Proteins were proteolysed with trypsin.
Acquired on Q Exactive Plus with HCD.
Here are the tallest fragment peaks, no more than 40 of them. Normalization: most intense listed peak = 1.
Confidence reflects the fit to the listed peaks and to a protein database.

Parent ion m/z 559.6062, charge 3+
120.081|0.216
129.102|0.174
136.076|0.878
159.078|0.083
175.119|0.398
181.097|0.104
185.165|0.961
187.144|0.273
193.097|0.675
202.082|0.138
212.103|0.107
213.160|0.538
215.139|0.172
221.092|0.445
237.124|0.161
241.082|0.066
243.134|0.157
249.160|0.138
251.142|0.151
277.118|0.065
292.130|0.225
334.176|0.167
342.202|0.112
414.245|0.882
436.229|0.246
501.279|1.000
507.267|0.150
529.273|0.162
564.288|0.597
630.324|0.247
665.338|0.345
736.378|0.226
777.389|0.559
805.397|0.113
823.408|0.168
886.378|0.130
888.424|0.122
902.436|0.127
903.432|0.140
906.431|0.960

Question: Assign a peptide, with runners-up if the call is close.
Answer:
* GYIYQQTSATGAFNR: high, 99%

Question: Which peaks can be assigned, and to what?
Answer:
136.076: Imm-Y
193.097: a2
564.288: y5
221.092: b2
175.119: y1
665.338: y6
436.229: y3
736.378: y7
292.130: internal YQ
120.081: Imm-F
823.408: y8
334.176: b3
507.267: y4
805.397: y8-H2O
159.078: internal SA

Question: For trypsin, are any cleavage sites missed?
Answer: Missed sites: 0.

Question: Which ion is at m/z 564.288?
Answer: The ion y5 gives the peak at m/z 564.288; it corresponds to the last 5 residues (GAFNR), charge 1+.

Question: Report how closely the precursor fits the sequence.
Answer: Using the theoretical m/z of 559.6058, one obtains an error of +0.8 ppm.